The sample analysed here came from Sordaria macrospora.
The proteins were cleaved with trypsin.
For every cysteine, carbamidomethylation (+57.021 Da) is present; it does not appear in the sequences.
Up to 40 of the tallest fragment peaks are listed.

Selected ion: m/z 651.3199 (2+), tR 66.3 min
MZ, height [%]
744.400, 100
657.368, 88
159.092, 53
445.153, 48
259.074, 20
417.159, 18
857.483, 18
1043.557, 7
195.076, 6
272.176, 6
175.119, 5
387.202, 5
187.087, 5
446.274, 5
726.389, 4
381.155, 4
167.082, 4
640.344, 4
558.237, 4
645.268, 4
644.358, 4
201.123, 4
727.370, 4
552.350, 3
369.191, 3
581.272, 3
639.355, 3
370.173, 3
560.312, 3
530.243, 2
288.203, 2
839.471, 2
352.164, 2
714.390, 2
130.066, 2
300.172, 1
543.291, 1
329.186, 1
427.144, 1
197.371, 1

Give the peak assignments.
y1 +R at 175.119; y2 +I at 288.203; y4 +GT at 446.274; y5 +N at 560.312; y6 +P at 657.368; y6++ at 329.186; y7 +S at 744.400; y8 +L at 857.483; y9 +W at 1043.557; b2 +[Gln->pyro-Glu]-QM[Oxidation] at 259.074; b3 +W at 445.153; b4 +L at 558.237; b5 +S at 645.268; y5-NH3 at 543.291; y6-H2O at 639.355; y6-NH3 at 640.344; y7-H2O at 726.389; y7-NH3 at 727.370; y8-H2O at 839.471; b2-CH4SO at 195.076; b3-CH4SO at 381.155; b3-H2O at 427.144; b5-CH4SO at 581.272; a3 at 417.159; a4 at 530.243; internal LS at 201.123; internal WL-CO at 272.176; internal WL at 300.172; internal WLS-H2O at 369.191; internal PNGT at 370.173; internal WLS at 387.202; imm. W at 159.092

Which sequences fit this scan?
[Gln->pyro-Glu]-QM[Oxidation]WLSPNGTIR
Confidence: 99%

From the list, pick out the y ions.
y1, y2, y4, y5, y6, y7, y8 and y9.

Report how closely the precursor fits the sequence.
Theory gives m/z 651.3190; the error is then +1.4 ppm.

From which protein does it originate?
Isocitrate dehydrogenase [NADP] (SMACR_06282, A0A8S8ZWI8), residues 142 to 152.

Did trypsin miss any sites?
There are none.